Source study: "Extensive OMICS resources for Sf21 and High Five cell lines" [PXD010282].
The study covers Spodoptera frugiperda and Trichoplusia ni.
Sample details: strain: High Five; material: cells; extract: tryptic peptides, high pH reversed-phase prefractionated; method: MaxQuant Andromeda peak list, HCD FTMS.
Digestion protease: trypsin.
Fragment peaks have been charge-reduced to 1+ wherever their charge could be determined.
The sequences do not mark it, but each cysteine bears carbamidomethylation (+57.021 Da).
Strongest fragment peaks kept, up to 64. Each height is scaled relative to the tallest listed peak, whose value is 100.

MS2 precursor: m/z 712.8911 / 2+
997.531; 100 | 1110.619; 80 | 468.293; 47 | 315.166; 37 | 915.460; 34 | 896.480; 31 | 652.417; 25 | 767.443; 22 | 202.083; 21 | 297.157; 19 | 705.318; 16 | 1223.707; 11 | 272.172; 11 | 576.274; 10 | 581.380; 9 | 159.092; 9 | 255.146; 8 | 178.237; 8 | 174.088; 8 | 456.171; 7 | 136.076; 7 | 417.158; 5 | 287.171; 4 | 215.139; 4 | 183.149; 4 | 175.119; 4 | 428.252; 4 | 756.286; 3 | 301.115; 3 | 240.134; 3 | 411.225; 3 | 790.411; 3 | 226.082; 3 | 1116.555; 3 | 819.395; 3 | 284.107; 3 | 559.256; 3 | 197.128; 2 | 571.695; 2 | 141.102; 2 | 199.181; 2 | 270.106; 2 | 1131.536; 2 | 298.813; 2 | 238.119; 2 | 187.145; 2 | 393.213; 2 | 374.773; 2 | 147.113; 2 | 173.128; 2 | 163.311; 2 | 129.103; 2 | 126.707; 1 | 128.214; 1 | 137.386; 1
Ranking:
  NSIITEDAIPVPR: confident
Modifications: none | Mass error: +0.4 ppm | Bond coverage: 10 of 12 | Organism: Trichoplusia ni | Stretches of unproven order: N1-S2, P10-V11
Assignments: 175.119 y1; 272.172 y2; 468.293 y4; 581.380 y5; 652.417 y6; 767.443 y7; 896.480 y8; 997.531 y9; 1110.619 y10; 1223.707 y11; 202.083 b2; 315.166 b3; 428.252 b4; 255.146 y2-NH3; 297.157 b3-H2O; 411.225 b4-NH3; 174.088 a2; 287.171 a3; 187.145 internal-IT-CO; 197.128 internal-PV; 215.139 internal-IT